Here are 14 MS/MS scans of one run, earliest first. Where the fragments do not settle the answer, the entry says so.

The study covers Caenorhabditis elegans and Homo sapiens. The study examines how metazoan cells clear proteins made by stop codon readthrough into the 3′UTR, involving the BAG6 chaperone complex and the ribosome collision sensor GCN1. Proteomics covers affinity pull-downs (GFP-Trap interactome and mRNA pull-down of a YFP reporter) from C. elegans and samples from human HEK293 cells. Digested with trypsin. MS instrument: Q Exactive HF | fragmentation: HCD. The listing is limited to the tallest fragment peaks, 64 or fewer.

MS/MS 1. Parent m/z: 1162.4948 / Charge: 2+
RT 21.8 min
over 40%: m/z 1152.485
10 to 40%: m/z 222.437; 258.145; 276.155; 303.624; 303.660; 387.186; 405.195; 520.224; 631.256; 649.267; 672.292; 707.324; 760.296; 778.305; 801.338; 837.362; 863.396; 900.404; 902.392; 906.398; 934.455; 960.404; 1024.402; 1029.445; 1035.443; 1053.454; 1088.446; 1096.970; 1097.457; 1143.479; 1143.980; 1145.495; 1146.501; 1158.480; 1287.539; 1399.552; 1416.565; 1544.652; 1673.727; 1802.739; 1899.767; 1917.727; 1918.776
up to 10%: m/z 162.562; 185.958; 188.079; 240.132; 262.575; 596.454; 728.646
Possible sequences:
1) EQREEEVEEEEKEEDEEK via the M+2 peak (confidence 99%)
Elemental formula: C92H144N24O46
Cleavages seen: 14 of 17
Order not fixed by the main ion series: Q2-E5
Fragment annotation:
| m/z | ion |
|---|---|
| 276.155 | y2 |
| 405.195 | y3 |
| 520.224 | y4 |
| 649.267 | y5 |
| 778.305 | y6 |
| 906.398 | y7 |
| 1035.443 | y8 |
| 1096.970 | y17 2+ |
| 672.292 | b5 |
| 801.338 | b6 |
| 900.404 | b7 |
| 1029.445 | b8 |
| 1158.480 | b9 |
| 1287.539 | b10 |
| 1416.565 | b11 |
| 1544.652 | b12 |
| 1673.727 | b13 |
| 837.362 | b13 2+ |
| 1802.739 | b14 |
| 1088.446 | b17 2+ |
| 258.145 | y2-H2O |
| 387.186 | y3-H2O |
| 631.256 | y5-H2O |
| 760.296 | y6-H2O |
| 1146.501 | y9-H2O |
| 1399.552 | b11-NH3 |
| 1899.767 | b15-H2O |
| 1152.485 | parent-H2O 2+ |

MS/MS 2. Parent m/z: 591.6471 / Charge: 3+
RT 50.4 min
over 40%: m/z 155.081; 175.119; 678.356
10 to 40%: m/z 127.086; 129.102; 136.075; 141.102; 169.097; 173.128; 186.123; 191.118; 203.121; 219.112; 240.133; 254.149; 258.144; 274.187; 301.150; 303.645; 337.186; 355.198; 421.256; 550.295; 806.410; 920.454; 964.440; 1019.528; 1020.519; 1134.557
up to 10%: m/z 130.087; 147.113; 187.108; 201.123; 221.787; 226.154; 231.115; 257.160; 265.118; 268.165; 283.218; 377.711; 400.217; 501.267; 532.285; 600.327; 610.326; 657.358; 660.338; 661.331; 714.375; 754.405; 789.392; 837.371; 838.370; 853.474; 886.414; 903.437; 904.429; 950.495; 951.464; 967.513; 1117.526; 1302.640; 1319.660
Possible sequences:
1) PGVTVK[Carbamidomethyl]DVNQQEFVR (confidence 90%)
Elemental formula: C77H125N23O25
Cleavages seen: 13 of 14
Order not fixed by the main ion series: P1-G2
Fragment annotation:
| m/z | ion |
|---|---|
| 175.119 | y1 |
| 274.187 | y2 |
| 421.256 | y3 |
| 550.295 | y4 |
| 678.356 | y5 |
| 806.410 | y6 |
| 920.454 | y7 |
| 1019.528 | y8 |
| 1134.557 | y9 |
| 1319.660 | y10 |
| 660.338 | y10 2+ |
| 155.081 | b2 |
| 254.149 | b3 |
| 355.198 | b4 |
| 754.405 | b7 |
| 377.711 | b7 2+ |
| 853.474 | b8 |
| 967.513 | b9 |
| 257.160 | y2-NH3 |
| 532.285 | y4-H2O |
| 661.331 | y5-NH3 |
| 789.392 | y6-NH3 |
| 903.437 | y7-NH3 |
| 501.267 | y8-H2O 2+ |
| 1117.526 | y9-NH3 |
| 1302.640 | y10-NH3 |
| 337.186 | b4-H2O |
| 950.495 | b9-NH3 |
| 127.086 | a2 |
| 226.154 | a3 |
| 173.128 | int VT-CO |
| 201.123 | int VT |
| 240.133 | int GVT-H2O |
| 258.144 | int GVT |
| 301.150 | int K[Carbamidomethyl]D |
| 400.217 | int VK[Carbamidomethyl]D |

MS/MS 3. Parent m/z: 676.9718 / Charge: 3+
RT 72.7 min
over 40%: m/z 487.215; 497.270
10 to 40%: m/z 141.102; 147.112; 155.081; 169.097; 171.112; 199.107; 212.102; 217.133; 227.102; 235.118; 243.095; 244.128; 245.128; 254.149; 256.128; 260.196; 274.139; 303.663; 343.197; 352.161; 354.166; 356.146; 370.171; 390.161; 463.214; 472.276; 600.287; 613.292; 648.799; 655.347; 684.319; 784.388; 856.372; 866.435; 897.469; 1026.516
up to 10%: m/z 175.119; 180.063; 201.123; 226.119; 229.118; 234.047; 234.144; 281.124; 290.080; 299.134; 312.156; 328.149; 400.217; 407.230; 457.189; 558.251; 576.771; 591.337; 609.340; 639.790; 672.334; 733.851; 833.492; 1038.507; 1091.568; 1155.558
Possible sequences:
1) HPHDIID[Dehydrated]DINSGAVEC[Carbamidomethyl]PAS (confidence 45%)
2) HPHDIIDD[Dehydrated]INSGAVEC[Carbamidomethyl]PAS (confidence 40%)
3) none of these (confidence 15%)
Fragment annotation under the best match:
| m/z | ion |
|---|---|
| 274.139 | y3 |
| 235.118 | b2 |
| 600.287 | b5 |
| 463.214 | b8 2+ |
| 1038.507 | b9 |
| 576.771 | b10 2+ |
| 648.799 | b12 2+ |
| 684.319 | b13 2+ |
| 733.851 | b14 2+ |
| 256.128 | y3-H2O |
| 354.166 | b3-H2O |
| 639.790 | b12-H2O 2+ |

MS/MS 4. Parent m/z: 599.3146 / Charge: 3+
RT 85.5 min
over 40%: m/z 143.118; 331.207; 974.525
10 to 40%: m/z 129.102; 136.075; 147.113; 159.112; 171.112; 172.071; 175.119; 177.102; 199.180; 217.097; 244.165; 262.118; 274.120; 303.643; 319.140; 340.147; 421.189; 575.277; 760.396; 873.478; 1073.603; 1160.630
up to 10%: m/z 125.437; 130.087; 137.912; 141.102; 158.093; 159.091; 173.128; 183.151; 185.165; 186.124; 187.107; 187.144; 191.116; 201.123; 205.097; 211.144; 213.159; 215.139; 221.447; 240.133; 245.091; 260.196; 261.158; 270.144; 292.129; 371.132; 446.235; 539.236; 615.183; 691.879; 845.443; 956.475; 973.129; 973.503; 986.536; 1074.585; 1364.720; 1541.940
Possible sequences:
1) GIFNGFSVTLK[Carbamidomethyl]EDGVR (confidence 75%)
2) none of these (confidence 25%)
Fragment annotation:
| m/z | ion |
|---|---|
| 175.119 | y1 |
| 331.207 | y3 |
| 446.235 | y4 |
| 575.277 | y5 |
| 760.396 | y6 |
| 873.478 | y7 |
| 974.525 | y8 |
| 1073.603 | y9 |
| 1160.630 | y10 |
| 1364.720 | y12 |
| 171.112 | b2 |
| 158.093 | y1-NH3 |
| 143.118 | a2 |
| 159.112 | int SV-CO |
| 172.071 | int NG |
| 173.128 | int VT-CO |
| 177.102 | int GF-CO |
| 187.107 | int SV |
| 187.144 | int TL-CO |
| 201.123 | int VT |
| 205.097 | int GF |
| 215.139 | int TL |
| 261.158 | int IF |
| 262.118 | int FN |
| 274.120 | int GFS-H2O |
| 292.129 | int GFS |
| 319.140 | int FNG |

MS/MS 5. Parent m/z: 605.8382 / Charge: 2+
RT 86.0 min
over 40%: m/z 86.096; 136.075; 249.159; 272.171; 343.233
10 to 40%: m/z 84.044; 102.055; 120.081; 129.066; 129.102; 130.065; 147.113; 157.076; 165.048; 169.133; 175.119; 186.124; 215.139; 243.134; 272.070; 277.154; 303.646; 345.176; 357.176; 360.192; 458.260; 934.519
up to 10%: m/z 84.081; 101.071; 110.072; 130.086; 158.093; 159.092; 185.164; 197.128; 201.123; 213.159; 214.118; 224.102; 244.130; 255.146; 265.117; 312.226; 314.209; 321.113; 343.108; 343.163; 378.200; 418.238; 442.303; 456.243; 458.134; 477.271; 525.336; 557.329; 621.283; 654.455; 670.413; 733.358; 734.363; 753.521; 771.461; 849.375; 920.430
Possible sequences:
1) YLYTLVITD[Dehydrated]K (confidence 80%)
2) YLYTLVIT[Dehydrated]DK (confidence 5%)
Fragment annotation under the best match:
| m/z | ion |
|---|---|
| 147.113 | y1 |
| 244.130 | y2 |
| 345.176 | y3 |
| 458.260 | y4 |
| 557.329 | y5 |
| 670.413 | y6 |
| 771.461 | y7 |
| 934.519 | y8 |
| 277.154 | b2 |
| 129.102 | y1-H2O |
| 130.086 | y1-NH3 |
| 249.159 | a2 |
| 314.209 | int TLV |
| 360.192 | int LYT-H2O |
| 378.200 | int LYT |
| 477.271 | int YTLV |
| 84.081 | immonium K-NH3 |
| 86.096 | immonium L/I |
| 136.075 | immonium Y |

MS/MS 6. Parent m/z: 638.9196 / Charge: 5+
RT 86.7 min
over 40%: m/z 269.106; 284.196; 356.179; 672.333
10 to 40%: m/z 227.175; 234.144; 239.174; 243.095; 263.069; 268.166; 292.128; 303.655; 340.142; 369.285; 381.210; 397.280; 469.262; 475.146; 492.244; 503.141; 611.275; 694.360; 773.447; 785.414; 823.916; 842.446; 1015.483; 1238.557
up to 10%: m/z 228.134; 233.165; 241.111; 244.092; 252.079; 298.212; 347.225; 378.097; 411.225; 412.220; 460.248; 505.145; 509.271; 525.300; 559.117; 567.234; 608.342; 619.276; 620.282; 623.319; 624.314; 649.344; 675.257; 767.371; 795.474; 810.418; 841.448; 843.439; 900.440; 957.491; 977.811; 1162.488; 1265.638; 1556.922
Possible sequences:
1) MHAAYIRPGGVHQDLPLGLM[Oxidation]DDIYQFSK via the M+2 peak (confidence 99%)
Elemental formula: C143H218N38O41S2
Cleavages seen: 14 of 27
Order not fixed by the main ion series: M1-H2, A4-R7, P8-D14, P16-G18, S27-K28
Fragment annotation:
| m/z | ion |
|---|---|
| 234.144 | y2 |
| 381.210 | y3 |
| 509.271 | y4 |
| 672.333 | y5 |
| 785.414 | y6 |
| 900.440 | y7 |
| 1015.483 | y8 |
| 1162.488 | y9 |
| 269.106 | b2 |
| 340.142 | b3 |
| 843.439 | b7 |
| 767.371 | b14 2+ |
| 823.916 | b15 2+ |
| 957.491 | b18 2+ |
| 492.244 | y4-NH3 |
| 241.111 | a2 |
| 268.166 | int PLG |
| 284.196 | int LGL |
| 378.097 | int M[Oxidation]DD |

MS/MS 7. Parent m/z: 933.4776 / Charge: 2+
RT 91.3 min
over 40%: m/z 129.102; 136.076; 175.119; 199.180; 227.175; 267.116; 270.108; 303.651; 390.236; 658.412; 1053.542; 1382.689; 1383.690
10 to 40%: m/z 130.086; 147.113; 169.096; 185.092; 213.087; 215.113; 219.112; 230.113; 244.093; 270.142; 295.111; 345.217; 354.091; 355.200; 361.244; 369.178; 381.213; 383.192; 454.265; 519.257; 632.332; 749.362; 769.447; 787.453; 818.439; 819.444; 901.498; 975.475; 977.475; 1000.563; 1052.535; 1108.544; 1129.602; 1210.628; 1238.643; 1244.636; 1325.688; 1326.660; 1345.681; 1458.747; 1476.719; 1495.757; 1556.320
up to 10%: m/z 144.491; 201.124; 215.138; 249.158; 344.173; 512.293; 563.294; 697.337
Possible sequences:
1) VGPDLGSSVSFSVISQER via the M+2 peak (confidence 99%)
Elemental formula: C80H130N22O29
Cleavages seen: 9 of 17
Order not fixed by the main ion series: V1-D4, S8-V9, S10-F11, S12-V13, S15-E17
Fragment annotation:
| m/z | ion |
|---|---|
| 175.119 | y1 |
| 519.257 | y4 |
| 632.332 | y5 |
| 818.439 | y7 |
| 1052.535 | y9 |
| 1238.643 | y11 |
| 1325.688 | y12 |
| 1382.689 | y13 |
| 1495.757 | y14 |
| 369.178 | b4 |
| 1345.681 | b14 |
| 129.102 | a2 |
| 270.108 | int GPD |
| 383.192 | int GPDL |
| 819.444 | y7 13C |
| 1053.542 | y9 13C |
| 1383.690 | y13 13C |

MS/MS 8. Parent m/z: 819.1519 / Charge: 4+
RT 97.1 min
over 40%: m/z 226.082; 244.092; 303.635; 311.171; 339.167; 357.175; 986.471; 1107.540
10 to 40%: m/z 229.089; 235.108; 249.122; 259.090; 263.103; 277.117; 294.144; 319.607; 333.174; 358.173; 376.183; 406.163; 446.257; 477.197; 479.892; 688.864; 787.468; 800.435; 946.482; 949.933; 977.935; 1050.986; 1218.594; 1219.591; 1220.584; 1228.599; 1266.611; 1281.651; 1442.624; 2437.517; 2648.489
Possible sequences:
1) ENIIAFEEIIEPYRLHEDDKEQDIADK via the M+1 peak (confidence 90%)
Elemental formula: C144H222N36O51
Cleavages seen: 10 of 26
Order not fixed by the main ion series: E1-N2, I4-E7, E8-I9, P12-L15, H16-D19, K20-D23, A25-K27
Fragment annotation:
| m/z | ion |
|---|---|
| 333.174 | y3 |
| 446.257 | y4 |
| 946.482 | y8 |
| 1442.624 | y12 |
| 986.471 | y16 2+ |
| 1050.986 | y17 2+ |
| 1107.540 | y18 2+ |
| 1228.599 | y20 2+ |
| 244.092 | b2 |
| 357.175 | b3 |
| 226.082 | b2-H2O |
| 339.167 | b3-H2O |
| 1219.591 | b20-NH3 2+ |
| 249.122 | int FE-CO |
| 259.090 | int EE |
| 277.117 | int FE |
| 477.197 | int AFEE |

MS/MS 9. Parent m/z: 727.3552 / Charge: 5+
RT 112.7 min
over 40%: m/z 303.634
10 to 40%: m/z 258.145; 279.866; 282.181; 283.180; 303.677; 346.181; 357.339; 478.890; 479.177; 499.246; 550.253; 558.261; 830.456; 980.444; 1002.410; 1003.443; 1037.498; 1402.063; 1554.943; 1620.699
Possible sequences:
1) SLGLYAWDDGSPLALLGGHQGGITHLC[Carbamidomethyl]FHPDGNR via the M+1 peak (confidence 60%)
2) none of these (confidence 40%)
Fragment annotation:
| m/z | ion |
|---|---|
| 346.181 | y3 |
| 558.261 | y5 |
| 1002.410 | y8 |
| 980.444 | y18 2+ |
| 258.145 | b3 |
| 1003.443 | b9-H2O |
| 282.181 | int PLA |

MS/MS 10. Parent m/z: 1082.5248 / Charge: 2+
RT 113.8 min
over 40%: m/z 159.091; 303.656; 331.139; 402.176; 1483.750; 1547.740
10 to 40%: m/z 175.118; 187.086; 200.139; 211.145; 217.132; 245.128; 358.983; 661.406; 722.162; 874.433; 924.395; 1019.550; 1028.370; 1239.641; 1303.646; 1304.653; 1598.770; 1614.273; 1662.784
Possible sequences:
1) SGWAVDPFGYSSTM[Oxidation]PYLLR via the M+1 peak (confidence 90%)
Elemental formula: C100H143N23O29S
Cleavages seen: 7 of 18
Order not fixed by the main ion series: S1-W3, P7-F8, G9-M14, P15-L18
Fragment annotation:
| m/z | ion |
|---|---|
| 175.118 | y1 |
| 661.406 | y5 |
| 1303.646 | y11 |
| 1547.740 | y13 |
| 1662.784 | y14 |
| 331.139 | b3 |
| 402.176 | b4 |
| 1019.550 | y9-CH4SO |
| 1239.641 | y11-CH4SO |
| 1483.750 | y13-CH4SO |
| 1598.770 | y14-CH4SO |
| 217.132 | int PF-CO |
| 245.128 | int PF |
| 159.091 | immonium W |
| 1304.653 | y11 13C |

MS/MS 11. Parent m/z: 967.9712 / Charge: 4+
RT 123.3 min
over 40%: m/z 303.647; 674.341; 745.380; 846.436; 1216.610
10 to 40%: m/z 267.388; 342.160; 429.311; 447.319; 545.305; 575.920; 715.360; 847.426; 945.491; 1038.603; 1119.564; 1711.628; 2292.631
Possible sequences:
1) IGTVSQEPILFSC[Carbamidomethyl]SIAENIAYGADDPSSVTAEEIQR via the M+1 peak (confidence 85%)
2) none of these (confidence 15%)
Elemental formula: C166H263N43O61S
Cleavages seen: 9 of 35
Order not fixed by the main ion series: I1-E7, P8-L10, F11-D25, E33-R36
Fragment annotation:
| m/z | ion |
|---|---|
| 545.305 | y4 |
| 674.341 | y5 |
| 745.380 | y6 |
| 846.436 | y7 |
| 945.491 | y8 |
| 1119.564 | y10 |
| 1216.610 | y11 |
| 715.360 | b7 |
| 1038.603 | b10 |

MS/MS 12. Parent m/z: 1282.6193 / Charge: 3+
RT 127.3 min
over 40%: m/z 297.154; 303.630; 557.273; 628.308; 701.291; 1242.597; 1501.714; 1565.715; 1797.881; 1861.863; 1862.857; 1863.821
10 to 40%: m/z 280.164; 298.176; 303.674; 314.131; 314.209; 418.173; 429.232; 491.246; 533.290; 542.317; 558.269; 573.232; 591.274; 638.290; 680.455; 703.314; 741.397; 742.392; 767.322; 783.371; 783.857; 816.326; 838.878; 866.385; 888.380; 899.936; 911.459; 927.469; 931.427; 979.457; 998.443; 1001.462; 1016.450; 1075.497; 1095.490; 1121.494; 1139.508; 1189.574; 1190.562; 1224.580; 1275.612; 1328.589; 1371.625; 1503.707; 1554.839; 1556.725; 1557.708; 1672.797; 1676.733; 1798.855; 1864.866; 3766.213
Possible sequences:
1) IISLDPSDC[Carbamidomethyl]LQPLSMQALPAQPESLC[Carbamidomethyl]IVEM[Oxidation]GGTEK via the M+2 peak (confidence 90%)
Elemental formula: C163H271N41O57S4
Cleavages seen: 13 of 34
Order not fixed by the main ion series: I1-S3, L4-D5, P6-C9, L10-Q11, P12-Q16, A17-L18, P19-Q21, P22-L25, G31-K35
Fragment annotation:
| m/z | ion |
|---|---|
| 491.246 | y5 |
| 638.290 | y6 |
| 767.322 | y7 |
| 866.385 | y8 |
| 979.457 | y9 |
| 1139.508 | y10 |
| 1565.715 | y14 |
| 783.371 | y14 2+ |
| 1861.863 | y17 |
| 931.427 | y17 2+ |
| 314.209 | b3 |
| 542.317 | b5 |
| 1001.462 | b9 |
| 1242.597 | b11 |
| 1798.855 | b16 |
| 1121.494 | y10-H2O |
| 1501.714 | y14-CH4SO |
| 1676.733 | y15-NH3 |
| 838.878 | y15-NH3 2+ |
| 1224.580 | b11-H2O |
| 280.164 | int PLS-H2O |
| 297.154 | int PAQ |
| 298.176 | int PLS |
| 314.131 | int PES |
| 418.173 | int SMQA |
| 429.232 | int ISLD |
| 557.273 | int PLSMQ |
| 573.232 | int PSDC[Carbamidomethyl]L |
| 628.308 | int PLSMQA |
| 701.291 | int PSDC[Carbamidomethyl]LQ |
| 1862.857 | y17 13C |

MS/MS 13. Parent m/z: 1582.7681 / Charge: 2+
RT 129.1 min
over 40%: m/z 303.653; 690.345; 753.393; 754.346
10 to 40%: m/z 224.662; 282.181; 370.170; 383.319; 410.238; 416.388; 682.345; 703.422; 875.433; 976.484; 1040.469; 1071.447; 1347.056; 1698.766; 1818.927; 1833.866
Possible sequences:
1) SNPAIQAAIDLTAGAAGGTAC[Carbamidomethyl]VLTGQPFDTM[Oxidation]K via the M+1 peak (confidence 60%)
2) none of these (confidence 40%)
Fragment annotation:
| m/z | ion |
|---|---|
| 754.346 | y6 |
| 1040.469 | y9 |
| 1698.766 | y16 |
| 370.170 | b4 |
| 682.345 | b7 |
| 753.393 | b8 |
| 690.345 | y6-CH4SO |
| 1833.866 | y19-CH4SO |
| 282.181 | int PAI |
| 410.238 | int PAIQ |

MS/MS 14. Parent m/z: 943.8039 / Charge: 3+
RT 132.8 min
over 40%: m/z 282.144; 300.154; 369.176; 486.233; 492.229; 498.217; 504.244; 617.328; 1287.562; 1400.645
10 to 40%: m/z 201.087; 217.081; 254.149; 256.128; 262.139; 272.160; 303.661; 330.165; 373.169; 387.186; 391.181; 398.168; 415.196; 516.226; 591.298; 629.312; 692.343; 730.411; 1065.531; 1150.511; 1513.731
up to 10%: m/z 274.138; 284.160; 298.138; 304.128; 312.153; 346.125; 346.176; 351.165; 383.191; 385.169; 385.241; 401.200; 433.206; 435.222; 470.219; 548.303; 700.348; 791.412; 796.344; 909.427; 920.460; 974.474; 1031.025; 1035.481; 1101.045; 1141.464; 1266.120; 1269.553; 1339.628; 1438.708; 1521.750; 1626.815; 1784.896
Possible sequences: unknown